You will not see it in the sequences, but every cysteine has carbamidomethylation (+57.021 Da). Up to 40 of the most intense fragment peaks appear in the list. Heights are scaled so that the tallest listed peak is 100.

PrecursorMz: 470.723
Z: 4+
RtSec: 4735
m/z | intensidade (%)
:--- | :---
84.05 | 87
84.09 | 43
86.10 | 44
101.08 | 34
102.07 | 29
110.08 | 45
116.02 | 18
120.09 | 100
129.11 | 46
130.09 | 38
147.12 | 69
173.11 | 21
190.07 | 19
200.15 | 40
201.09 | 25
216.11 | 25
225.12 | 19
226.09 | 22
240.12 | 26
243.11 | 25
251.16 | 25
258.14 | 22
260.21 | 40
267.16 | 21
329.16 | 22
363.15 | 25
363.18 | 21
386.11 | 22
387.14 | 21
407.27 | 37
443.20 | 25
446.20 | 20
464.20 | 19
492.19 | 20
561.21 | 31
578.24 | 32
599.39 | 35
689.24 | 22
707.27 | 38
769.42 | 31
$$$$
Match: AEQNCQENHSQFFIK (highly likely, 90%)
Chemical formula: C80H118N24O27S | Calculated monoisotopic mass: 1878.8319 Da | Matched intensity: 9% | Bond coverage: 4 of 14 | Observed mass: 1878.863 Da
Peak labels:
  201.09 b2
  407.27 y3
  443.20 b4
  769.42 y6

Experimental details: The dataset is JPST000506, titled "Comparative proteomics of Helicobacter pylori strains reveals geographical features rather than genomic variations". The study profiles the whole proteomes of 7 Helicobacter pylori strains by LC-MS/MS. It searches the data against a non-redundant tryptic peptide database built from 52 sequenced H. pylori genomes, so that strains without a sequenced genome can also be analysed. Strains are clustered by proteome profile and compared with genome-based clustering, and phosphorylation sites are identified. The sample was digested using trypsin.